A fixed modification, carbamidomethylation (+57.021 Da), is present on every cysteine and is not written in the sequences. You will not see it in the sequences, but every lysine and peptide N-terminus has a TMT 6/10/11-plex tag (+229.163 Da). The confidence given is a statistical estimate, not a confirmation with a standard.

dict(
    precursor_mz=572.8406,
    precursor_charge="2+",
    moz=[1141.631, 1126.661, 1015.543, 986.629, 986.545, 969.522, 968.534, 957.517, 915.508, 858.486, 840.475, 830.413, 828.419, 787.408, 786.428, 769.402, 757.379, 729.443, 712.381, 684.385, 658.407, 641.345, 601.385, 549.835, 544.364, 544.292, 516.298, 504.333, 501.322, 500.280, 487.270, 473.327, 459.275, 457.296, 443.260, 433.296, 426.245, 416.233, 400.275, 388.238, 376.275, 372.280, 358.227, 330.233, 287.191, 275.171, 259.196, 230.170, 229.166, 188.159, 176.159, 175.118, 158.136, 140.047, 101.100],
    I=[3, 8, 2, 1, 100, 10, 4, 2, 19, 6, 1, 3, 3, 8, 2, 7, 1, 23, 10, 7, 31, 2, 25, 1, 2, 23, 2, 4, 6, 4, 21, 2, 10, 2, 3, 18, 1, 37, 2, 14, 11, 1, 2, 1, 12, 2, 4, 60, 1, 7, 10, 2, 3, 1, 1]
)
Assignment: GQ[+0.9840]AGPAGK (confidence 99%)
Modifications: deamidation on Q2
Molecular formula: C44[13C]8H87N11[15N]2O15
Precursor error: +1.1 ppm
Share of listed intensity explained: 60%
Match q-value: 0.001
Protein: Uncharacterized protein (NEMVEDRAFT_v1g60560, A7RHL0)
Order taken from the database: none
Ion assignments: 376.28 y1, 433.30 y2, 504.33 y3, 601.39 y4, 658.41 y5, 729.44 y6, 858.49 y7, 287.19 b1, 416.23 b2, 487.27 b3, 544.29 b4, 641.35 b5, 712.38 b6, 769.40 b7, 259.20 a1, 388.24 a2, 459.28 a3, 516.30 a4, 684.39 a6, 230.17 cleaved tag

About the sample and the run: Source organism: Nematostella vectensis. Sample details: material: decellularized mesoglea (extracellular matrix). The protease here was trypsin. Instrument: Q Exactive.